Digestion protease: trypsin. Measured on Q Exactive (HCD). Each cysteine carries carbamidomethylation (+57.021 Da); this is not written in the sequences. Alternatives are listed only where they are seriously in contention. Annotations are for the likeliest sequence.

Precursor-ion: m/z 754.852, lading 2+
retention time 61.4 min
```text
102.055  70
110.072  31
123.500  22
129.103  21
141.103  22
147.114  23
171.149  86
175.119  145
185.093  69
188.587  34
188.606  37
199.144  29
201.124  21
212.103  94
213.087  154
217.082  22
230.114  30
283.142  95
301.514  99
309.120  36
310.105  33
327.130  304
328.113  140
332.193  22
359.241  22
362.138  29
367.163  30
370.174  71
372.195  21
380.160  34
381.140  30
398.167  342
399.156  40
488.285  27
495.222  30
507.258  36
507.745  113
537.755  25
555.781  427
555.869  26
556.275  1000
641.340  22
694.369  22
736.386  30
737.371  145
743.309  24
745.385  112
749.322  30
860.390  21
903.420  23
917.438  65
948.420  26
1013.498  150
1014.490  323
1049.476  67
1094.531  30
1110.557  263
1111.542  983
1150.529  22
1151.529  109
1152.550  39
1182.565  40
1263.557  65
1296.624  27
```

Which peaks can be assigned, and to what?
* 175.119 = y1
* 359.241 = y3
* 488.285 = y4
* 745.385 = y7
* 917.438 = y9
* 1014.490 = y10
* 507.745 = y10++
* 1111.542 = y11
* 556.275 = y11++
* 1296.624 = y13
* 213.087 = b2
* 327.130 = b3
* 398.167 = b4
* 495.222 = b5
* 309.120 = b3-H2O
* 310.105 = b3-NH3
* 380.160 = b4-H2O
* 381.140 = b4-NH3
* 185.093 = a2
* 370.174 = a4
* 212.103 = int. PN
* 283.142 = int. PNA
* 367.163 = int. PPGD
* 102.055 = imm(E)

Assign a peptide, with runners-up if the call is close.
DPNAPPGDAGEQ(deam)AIR
Confidence in the match: secure, 98%

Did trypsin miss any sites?
Missed sites: 0.